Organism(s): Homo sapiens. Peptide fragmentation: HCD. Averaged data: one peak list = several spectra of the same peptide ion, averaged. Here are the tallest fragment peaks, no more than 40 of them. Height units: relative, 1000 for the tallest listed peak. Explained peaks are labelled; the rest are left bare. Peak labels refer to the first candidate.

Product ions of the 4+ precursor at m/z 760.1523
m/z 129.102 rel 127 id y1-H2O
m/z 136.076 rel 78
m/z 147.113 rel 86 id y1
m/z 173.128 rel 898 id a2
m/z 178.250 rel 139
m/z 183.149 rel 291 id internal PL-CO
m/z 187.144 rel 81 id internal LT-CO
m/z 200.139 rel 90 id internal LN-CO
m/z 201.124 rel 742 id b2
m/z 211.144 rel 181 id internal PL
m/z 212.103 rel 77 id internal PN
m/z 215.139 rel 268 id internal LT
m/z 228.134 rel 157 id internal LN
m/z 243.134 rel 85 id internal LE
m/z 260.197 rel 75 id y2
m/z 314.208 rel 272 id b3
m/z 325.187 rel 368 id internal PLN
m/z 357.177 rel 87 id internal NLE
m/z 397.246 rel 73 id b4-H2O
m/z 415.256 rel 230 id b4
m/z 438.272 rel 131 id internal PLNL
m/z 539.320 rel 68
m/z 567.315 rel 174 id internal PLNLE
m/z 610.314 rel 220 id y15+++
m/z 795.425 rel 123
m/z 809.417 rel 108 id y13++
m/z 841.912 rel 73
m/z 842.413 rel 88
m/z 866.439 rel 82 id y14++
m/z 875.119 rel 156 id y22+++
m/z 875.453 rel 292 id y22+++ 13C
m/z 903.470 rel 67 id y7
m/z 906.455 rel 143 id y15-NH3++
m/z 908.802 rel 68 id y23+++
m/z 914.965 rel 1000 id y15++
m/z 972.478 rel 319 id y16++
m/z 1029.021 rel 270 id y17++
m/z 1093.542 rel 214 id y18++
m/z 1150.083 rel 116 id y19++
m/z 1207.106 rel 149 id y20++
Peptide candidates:
1) SLLTPLNLEIDPNAQC(cam)VKQEEKEQIK | 99%
Mods: carbamidomethylation on C16 | Chemical formula: C131H221N35O45S